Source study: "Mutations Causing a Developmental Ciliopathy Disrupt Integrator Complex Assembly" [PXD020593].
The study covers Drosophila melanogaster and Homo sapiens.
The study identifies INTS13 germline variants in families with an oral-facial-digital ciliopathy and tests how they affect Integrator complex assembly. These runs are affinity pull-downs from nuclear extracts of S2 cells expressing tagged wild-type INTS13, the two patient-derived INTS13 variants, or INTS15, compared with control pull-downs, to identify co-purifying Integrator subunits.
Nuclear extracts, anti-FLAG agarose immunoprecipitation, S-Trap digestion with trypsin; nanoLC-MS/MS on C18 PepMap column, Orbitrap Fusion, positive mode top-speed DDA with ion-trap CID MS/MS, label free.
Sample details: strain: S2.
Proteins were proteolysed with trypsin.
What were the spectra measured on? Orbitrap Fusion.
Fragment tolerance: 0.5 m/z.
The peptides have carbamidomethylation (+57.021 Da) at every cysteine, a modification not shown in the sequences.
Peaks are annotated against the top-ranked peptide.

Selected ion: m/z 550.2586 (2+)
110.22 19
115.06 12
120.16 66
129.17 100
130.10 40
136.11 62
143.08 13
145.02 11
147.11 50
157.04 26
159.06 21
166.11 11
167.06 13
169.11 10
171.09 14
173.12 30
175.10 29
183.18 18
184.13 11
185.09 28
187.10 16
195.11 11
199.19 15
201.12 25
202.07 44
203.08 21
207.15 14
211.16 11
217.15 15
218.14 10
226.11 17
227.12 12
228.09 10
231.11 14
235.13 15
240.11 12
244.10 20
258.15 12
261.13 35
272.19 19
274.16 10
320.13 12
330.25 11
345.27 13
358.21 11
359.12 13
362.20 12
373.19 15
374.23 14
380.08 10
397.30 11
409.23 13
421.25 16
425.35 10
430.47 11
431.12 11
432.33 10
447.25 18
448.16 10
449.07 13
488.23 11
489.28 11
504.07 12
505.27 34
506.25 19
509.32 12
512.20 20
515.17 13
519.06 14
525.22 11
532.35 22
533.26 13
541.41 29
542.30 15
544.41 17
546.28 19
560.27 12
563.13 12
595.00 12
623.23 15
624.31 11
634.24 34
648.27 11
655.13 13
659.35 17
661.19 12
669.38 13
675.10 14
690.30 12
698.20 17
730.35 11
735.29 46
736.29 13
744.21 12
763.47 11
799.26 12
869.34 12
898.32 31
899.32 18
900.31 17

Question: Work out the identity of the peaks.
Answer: 147.11 y1, 261.13 y2, 374.23 y3, 505.27 y4, 634.24 y5, 735.29 y6, 898.32 y7, 202.07 b2, 129.17 y1-18, 244.10 y2-17, 488.23 y4-17, 185.09 b2-17, 541.41 precursor-18^2, 136.11 imm(Y), 736.29 y6 iso1, 899.32 y7 iso1

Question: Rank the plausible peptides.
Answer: SNYTEMLNK, 99%

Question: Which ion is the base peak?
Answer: Peak m/z 129.17 -> y1-18: the last residue (K), charge 1+ after loss of water.

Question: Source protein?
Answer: Gag protein (gag, O96739, Drosophila melanogaster), residues 148 to 156.